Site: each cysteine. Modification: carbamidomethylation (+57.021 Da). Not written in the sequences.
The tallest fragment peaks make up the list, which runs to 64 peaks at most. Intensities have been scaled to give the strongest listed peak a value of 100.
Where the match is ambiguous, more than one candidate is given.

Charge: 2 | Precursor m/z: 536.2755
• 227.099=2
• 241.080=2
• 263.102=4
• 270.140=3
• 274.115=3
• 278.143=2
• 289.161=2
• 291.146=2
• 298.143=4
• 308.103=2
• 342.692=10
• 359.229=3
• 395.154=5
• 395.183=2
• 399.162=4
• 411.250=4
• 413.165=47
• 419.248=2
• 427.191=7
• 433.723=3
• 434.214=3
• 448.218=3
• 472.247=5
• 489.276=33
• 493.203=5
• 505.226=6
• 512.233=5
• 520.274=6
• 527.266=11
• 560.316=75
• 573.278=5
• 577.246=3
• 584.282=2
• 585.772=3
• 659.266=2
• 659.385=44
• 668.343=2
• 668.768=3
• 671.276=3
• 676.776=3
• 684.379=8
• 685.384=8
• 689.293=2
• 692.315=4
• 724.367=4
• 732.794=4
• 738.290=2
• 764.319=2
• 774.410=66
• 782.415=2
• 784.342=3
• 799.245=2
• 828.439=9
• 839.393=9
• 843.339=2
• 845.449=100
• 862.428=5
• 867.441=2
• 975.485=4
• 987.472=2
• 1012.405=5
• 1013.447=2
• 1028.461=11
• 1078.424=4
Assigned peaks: y2 +NR 289.161, y4 +SL 489.276, y5 +A 560.316, y6 +V 659.385, y7 +D 774.410, y8 +A 845.449, b2 +(+26)-AE 227.099, b3 +A 298.143, b4 +D 413.165, b5 +V 512.233, y4-NH3 472.247, b4-H2O 395.154, a3 270.140, parent-H2O(2+) 527.266
Candidate: (+26)-AEADVASLNR
Posterior probability: 0.85
Monoisotopic mass: 1070.5356 Da | Precursor mass error: +0.8 ppm | Matched intensity: 67% | Bonds covered: 6 of 9 | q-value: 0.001 | Measured neutral mass: 1070.536 Da | Order taken from the database: A1-E2, S7-L8, N9-R10

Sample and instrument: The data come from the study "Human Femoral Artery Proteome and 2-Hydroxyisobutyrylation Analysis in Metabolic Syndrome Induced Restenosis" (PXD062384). The sample comes from Homo sapiens. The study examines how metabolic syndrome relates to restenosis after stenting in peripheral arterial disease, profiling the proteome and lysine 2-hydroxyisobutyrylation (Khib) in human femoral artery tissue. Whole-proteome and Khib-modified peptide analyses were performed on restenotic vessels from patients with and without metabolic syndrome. For digestion, trypsin was used. The experiment used timsTOF Pro as its mass spectrometer. Multiply charged fragments may be listed at their singly charged m/z, since the data were charge-deconvoluted.